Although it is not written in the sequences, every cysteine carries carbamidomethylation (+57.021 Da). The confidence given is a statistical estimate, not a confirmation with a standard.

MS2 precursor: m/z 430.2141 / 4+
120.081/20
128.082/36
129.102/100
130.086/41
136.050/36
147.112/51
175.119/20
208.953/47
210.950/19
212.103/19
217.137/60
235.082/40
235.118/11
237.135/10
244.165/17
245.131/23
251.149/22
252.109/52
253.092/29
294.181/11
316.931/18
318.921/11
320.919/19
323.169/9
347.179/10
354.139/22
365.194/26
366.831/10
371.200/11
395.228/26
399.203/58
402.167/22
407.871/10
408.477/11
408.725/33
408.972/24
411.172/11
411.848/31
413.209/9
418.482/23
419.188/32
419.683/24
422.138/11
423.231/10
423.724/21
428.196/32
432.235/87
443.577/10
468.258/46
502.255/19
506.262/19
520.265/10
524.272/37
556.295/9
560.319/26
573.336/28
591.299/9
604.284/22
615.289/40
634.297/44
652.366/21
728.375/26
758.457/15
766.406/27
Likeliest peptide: NHLHTHDPNKETFK
Assignment confidence: 0.99
PTMs: none
Chemical formula: C75H112N24O23
Theoretical neutral mass: 1716.8332 Da
Intensity explained: 43%
Bond coverage: 10 of 13
Species: Homo sapiens
Observed mass: 1716.827 Da
Stretches of unproven order: N1-H2, T5-D7
Ion assignments: [(120.081, "imm F"), (129.102, "y1-H2O"), (130.086, "y1-NH3"), (147.112, "y1"), (235.082, "b2-NH3"), (252.109, "b2"), (294.181, "y2"), (347.179, "b3-H2O"), (354.139, "internal THD"), (365.194, "b3"), (395.228, "y3"), (419.188, "b7-H2O++"), (419.683, "b7-NH3++"), (423.231, "y7-H2O++"), (423.724, "y7-NH3++"), (428.196, "b7++"), (432.235, "y7++"), (502.255, "b4"), (506.262, "y4-H2O"), (524.272, "y4"), (652.366, "y5"), (766.406, "y6")]

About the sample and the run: The sample is from Homo sapiens. Sample conditions: method: label-free. The peptides come from proteins digested with trypsin. Fragmentation = HCD.